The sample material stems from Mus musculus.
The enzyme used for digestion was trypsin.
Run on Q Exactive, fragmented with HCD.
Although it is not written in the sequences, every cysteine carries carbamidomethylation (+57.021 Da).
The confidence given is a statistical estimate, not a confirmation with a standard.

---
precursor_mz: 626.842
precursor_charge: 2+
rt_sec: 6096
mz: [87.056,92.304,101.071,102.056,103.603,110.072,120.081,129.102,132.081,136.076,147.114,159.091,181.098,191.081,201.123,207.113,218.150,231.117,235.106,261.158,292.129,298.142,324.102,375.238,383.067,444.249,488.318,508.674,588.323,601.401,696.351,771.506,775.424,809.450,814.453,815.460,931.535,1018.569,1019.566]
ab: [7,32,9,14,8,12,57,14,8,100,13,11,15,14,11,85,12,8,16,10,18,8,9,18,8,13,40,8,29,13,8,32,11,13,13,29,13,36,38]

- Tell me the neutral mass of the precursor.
  1251.669 Da, i.e. (m/z − 1.00728) × 2.

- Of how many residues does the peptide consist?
  11 residues.

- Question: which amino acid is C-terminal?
  That is arginine (R).

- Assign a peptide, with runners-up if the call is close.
  SFSCGLLILSR
Conf.: 0.99

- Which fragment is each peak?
  207.113 a2
120.081 imm. F
488.318 y4
1019.566 y9 M+1
1018.569 y9
771.506 y7
375.238 y3
235.106 b2
931.535 y8
601.401 y5

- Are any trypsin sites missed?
  Missed sites: 0.